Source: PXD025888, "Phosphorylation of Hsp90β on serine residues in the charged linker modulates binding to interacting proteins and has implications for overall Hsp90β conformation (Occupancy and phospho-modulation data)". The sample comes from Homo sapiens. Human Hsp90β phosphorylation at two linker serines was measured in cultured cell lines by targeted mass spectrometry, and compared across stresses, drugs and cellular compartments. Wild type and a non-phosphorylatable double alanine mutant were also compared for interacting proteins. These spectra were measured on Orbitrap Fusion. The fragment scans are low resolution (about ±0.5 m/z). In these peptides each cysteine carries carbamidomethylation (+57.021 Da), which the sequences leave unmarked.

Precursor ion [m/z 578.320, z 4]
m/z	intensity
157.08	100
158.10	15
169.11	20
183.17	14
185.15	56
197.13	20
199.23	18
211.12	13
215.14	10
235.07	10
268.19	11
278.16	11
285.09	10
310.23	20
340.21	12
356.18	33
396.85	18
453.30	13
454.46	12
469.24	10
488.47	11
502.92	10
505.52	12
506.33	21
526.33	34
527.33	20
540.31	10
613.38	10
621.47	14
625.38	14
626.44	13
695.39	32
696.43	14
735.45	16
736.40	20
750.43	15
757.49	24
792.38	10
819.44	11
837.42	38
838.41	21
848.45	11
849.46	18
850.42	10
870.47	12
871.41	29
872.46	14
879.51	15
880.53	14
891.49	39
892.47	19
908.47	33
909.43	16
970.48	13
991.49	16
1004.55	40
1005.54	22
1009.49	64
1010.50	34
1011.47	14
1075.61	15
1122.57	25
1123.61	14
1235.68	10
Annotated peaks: 268.19 (y2), 506.33 (y4), 621.47 (y5), 837.42 (y7), 908.47 (y8), 1009.49 (y9), 1122.57 (y10), 1235.68 (y11), 185.15 (b2), 540.31 (b5), 879.51 (b8), 1075.61 (b10), 819.44 (y7-18), 991.49 (y9-18), 157.08 (a2), 750.43 (y6 or b7), 838.41 (y7 isotope), 909.43 (y8 isotope), 1010.50 (y9 isotope), 1123.61 (y10 isotope)
Candidate peptides:
* ALAFHPIEPVLITASEDHTLK[Label:13C(6)15N(2)] (confidence 0.99)
Molecular formula: C100[13C]6H168N24[15N]2O31; Source protein: Striatin (STRN, O43815); Species: Homo sapiens